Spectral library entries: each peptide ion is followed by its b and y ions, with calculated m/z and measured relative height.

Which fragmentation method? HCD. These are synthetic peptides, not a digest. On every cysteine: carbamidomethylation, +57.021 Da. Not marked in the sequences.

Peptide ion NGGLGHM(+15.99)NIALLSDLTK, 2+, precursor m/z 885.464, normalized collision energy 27
147.113 : 29 <y1>
229.093 : 44 <b3>
248.160 : 66 <y2>
342.177 : 11 <b4>
361.245 : 47 <y3>
476.271 : 29 <y4>
491.232 : 19 <b10^2+>
536.258 : 59 <b6>
547.774 : 33 <b11^2+>
563.304 : 81 <y5>
604.316 : 29 <b12^2+>
647.832 : 10 <b13^2+>
676.388 : 56 <y6>
683.293 : 24 <b7>
686.369 : 81 <y12^2+>
705.346 : 28 <b14^2+>
714.879 : 100 <y13^2+>
761.888 : 13 <b15^2+>
771.421 : 32 <y14^2+>
789.472 : 43 <y7>
797.336 : 12 <b8>
799.932 : 80 <y15^2+>
812.412 : 33 <b16^2+>
828.443 : 60 <y16^2+>
860.509 : 79 <y8>
910.420 : 45 <b9>
973.593 : 18 <y9>
981.457 : 47 <b10>
1087.636 : 48 <y10>
1094.541 : 56 <b11>
1207.625 : 44 <b12>
1234.671 : 47 <y11>
1294.657 : 11 <b13>
1371.730 : 13 <y12>
1409.684 : 32 <b14>
1428.752 : 37 <y13>
1522.768 : 29 <b15>
1623.816 : 14 <b16>

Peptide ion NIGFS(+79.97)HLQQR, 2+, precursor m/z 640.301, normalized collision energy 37
175.119 : 57 <y1>
228.134 : 75 <b2>
285.156 : 26 <b3>
303.178 : 33 <y2>
341.193 : 23 <y5^2+>
431.236 : 78 <y3>
526.737 : 8 <y8^2+>
544.320 : 100 <y4>
681.379 : 68 <y5>
848.377 : 7 <y6>

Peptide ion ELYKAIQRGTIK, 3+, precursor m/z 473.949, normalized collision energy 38
147.113 : 100 <y1>
243.134 : 39 <b2>
260.197 : 15 <y2>
287.687 : 1 <y5^2+>
351.716 : 6 <y6^2+>
361.245 : 2 <y3>
406.197 : 1 <b3>
408.259 : 21 <y7^2+>
418.266 : 9 <y4>
443.777 : 80 <y8^2+>
507.825 : 83 <y9^2+>
530.301 : 2 <b9^2+>
574.367 : 10 <y5>
589.356 : 42 <y10^2+>
637.367 : 4 <b11^2+>
645.898 : 4 <y11^2+>
702.426 : 27 <y6>
815.510 : 34 <y7>
886.547 : 89 <y8>
1014.642 : 7 <y9>
1160.642 : 2 <b10>

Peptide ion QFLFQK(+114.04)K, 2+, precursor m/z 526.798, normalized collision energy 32
147.113 : 43 <y1>
276.134 : 27 <b2>
389.251 : 45 <y2>
517.309 : 40 <y3>
664.378 : 100 <y4>
777.462 : 73 <y5>

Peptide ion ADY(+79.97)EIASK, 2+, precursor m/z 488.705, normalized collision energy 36
147.113 : 56 <y1>
187.071 : 24 <b2>
234.145 : 86 <y2>
305.182 : 100 <y3>
418.266 : 37 <y4>
430.101 : 49 <b3>
453.186 : 3 <y7^2+>
547.309 : 22 <y5>
559.144 : 46 <b4>
672.228 : 8 <b5>
790.338 : 27 <y6>
905.365 : 27 <y7>

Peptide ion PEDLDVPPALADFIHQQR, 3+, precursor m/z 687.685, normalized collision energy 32
175.119 : 7 <y1>
227.103 : 14 <b2>
284.651 : 4 <y4^2+>
303.178 : 2 <y2>
342.130 : 21 <b3>
414.727 : 2 <y6^2+>
431.236 : 6 <y3>
455.214 : 4 <b4>
472.241 : 3 <y7^2+>
507.759 : 2 <y8^2+>
564.301 : 3 <y9^2+>
568.295 : 15 <y4>
570.241 : 18 <b5>
599.820 : 2 <y10^2+>
648.346 : 13 <y11^2+>
669.309 : 13 <b6>
681.379 : 7 <y5>
696.873 : 100 <y12^2+>
746.407 : 4 <y13^2+>
766.362 : 1 <b7>
828.448 : 9 <y6>
917.976 : 2 <y16^2+>
934.452 : 5 <b9>
943.474 : 10 <y7>
982.497 : 2 <y17^2+>
1014.512 : 10 <y8>
1047.536 : 2 <b10>
1127.596 : 6 <y9>
1198.633 : 4 <y10>
1295.686 : 10 <y11>
1392.738 : 7 <y12>

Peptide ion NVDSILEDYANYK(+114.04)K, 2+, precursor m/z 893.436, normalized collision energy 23
147.113 : 17 <y1>
214.119 : 27 <b2>
329.146 : 17 <b3>
389.251 : 17 <y2>
416.178 : 19 <b4>
529.262 : 27 <b5>
552.314 : 12 <y3>
642.346 : 30 <b6>
666.357 : 29 <y4>
737.394 : 23 <y5>
771.388 : 19 <b7>
786.881 : 62 <y12^2+>
836.415 : 19 <y13^2+>
886.415 : 15 <b8>
900.457 : 34 <y6>
1015.484 : 45 <y7>
1049.479 : 19 <b9>
1120.516 : 12 <b10>
1144.527 : 77 <y8>
1257.611 : 100 <y9>
1457.727 : 19 <y11>
1572.754 : 25 <y12>

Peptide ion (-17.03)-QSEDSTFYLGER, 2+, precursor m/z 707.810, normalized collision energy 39
175.119 : 100 <y1>
199.071 : 43 <b2>
304.162 : 16 <y2>
328.114 : 27 <b3>
361.183 : 90 <y3>
443.141 : 66 <b4>
474.267 : 70 <y4>
530.173 : 9 <b5>
637.330 : 88 <y5>
784.399 : 72 <y6>
885.446 : 40 <y7>
972.479 : 20 <y8>
1087.505 : 12 <y9>

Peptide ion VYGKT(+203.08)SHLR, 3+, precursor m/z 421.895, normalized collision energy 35
175.119 : 77 <y1>
263.139 : 22 <b2>
288.203 : 25 <y2>
425.262 : 32 <y3>
472.762 : 13 <y6^2+>
512.294 : 100 <y4>

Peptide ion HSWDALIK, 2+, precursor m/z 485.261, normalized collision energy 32
147.113 : 96 <y1>
225.098 : 64 <b2>
260.197 : 51 <y2>
263.606 : 1 <b4^2+>
299.124 : 3 <b5^2+>
373.281 : 10 <y3>
411.178 : 6 <b3>
444.318 : 26 <y4>
526.204 : 34 <b4>
559.345 : 9 <y5>
597.242 : 94 <b5>
710.326 : 100 <b6>
745.424 : 27 <y6>
823.410 : 10 <b7>
832.456 : 55 <y7>

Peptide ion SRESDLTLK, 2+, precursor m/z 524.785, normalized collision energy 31
147.113 : 78 <y1>
244.140 : 2 <b2>
260.197 : 43 <y2>
344.667 : 2 <b6^2+>
361.245 : 11 <y3>
373.183 : 2 <b3>
395.190 : 12 <b7^2+>
460.215 : 2 <b4>
474.329 : 31 <y4>
575.242 : 81 <b5>
676.388 : 3 <y6>
688.326 : 42 <b6>
789.374 : 100 <b7>
805.430 : 10 <y7>
902.458 : 66 <b8>

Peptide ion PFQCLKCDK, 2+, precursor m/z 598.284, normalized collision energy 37
147.113 : 100 <y1>
245.128 : 45 <b2>
262.140 : 20 <y2>
373.187 : 27 <b3>
422.170 : 90 <y3>
467.717 : 13 <b7^2+>
533.218 : 19 <b4>
550.265 : 49 <y4>
646.302 : 15 <b5>
663.349 : 34 <y5>
823.380 : 68 <y6>
934.427 : 61 <b7>
951.439 : 30 <y7>
1098.507 : 49 <y8>

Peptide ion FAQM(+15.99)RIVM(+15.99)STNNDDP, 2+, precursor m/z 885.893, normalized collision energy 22
116.071 : 5 <y1>
219.113 : 2 <b2>
231.098 : 5 <y2>
347.171 : 2 <b3>
460.167 : 4 <y4>
574.210 : 6 <y5>
650.308 : 4 <b5>
675.258 : 4 <y6>
713.334 : 8 <b12^2+>
762.290 : 10 <y7>
763.392 : 10 <b6>
770.848 : 24 <b13^2+>
776.840 : 4 <y13^2+>
828.361 : 100 <b14^2+>
862.460 : 27 <b7>
909.325 : 9 <y8>
1009.496 : 24 <b8>
1096.528 : 7 <b9>
1197.575 : 14 <b10>
1311.618 : 7 <b11>

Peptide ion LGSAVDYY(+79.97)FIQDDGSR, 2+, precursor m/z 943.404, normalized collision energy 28
171.113 : 7 <b2>
175.119 : 11 <y1>
258.145 : 15 <b3>
319.172 : 50 <y3>
329.182 : 32 <b4>
428.250 : 29 <b5>
434.199 : 44 <y4>
543.277 : 10 <b6>
549.226 : 42 <y5>
677.285 : 60 <y6>
790.369 : 34 <y7>
937.437 : 54 <y8>
1180.467 : 59 <y9>
1343.530 : 36 <y10>
1458.557 : 100 <y11>
1557.626 : 14 <y12>